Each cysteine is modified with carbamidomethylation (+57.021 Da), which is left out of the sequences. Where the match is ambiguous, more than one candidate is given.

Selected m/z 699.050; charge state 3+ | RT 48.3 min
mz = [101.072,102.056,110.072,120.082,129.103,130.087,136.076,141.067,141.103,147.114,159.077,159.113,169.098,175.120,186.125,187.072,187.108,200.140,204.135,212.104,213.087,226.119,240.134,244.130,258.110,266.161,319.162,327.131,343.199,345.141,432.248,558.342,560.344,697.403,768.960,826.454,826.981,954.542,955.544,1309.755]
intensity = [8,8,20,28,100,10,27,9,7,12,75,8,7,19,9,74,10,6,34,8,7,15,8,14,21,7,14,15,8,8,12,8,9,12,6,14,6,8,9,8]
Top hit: DAASVDKVLELKEHKLDGK, almost certain
Formula: C91H155N25O31
Theoretical neutral mass: 2094.1321 Da
Share of listed intensity explained: 73%
Bond coverage: 12 of 18
Protein: Heterogeneous nuclear ribonucleoprotein D-like (HNRNPDL, O14979)
Protein positions: 198-216
Observed mass: 2094.128 Da
Residues the ladder does not order: D1-A2, V5-D6, K7-V8, L9-L11, K12-E13
Peak labels:
  129.103 y1-H2O
  159.077 a2
  187.072 b2
  204.135 y2
  258.110 b3
  110.072 Imm-H
  327.131 b4-H2O
  244.130 int DK
  319.162 y3
  147.114 y1
  697.403 y6
  432.248 y4
  130.087 y1-NH3
  187.108 y2-NH3
  955.544 y8 iso1
  186.125 y2-H2O
  560.344 y5
  102.056 Imm-E
  954.542 y8
  345.141 b4
  343.199 int VDK
  1309.755 y11
  266.161 int HK
  768.960 y13++

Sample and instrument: Derived from Homo sapiens. Sample conditions: material: peripheral blood mononuclear cells; treatment: untreated control; extract: nuclear proteins; method: Q Exactive LC-MS/MS. The digest was prepared with trypsin. Peptides were fragmented with HCD.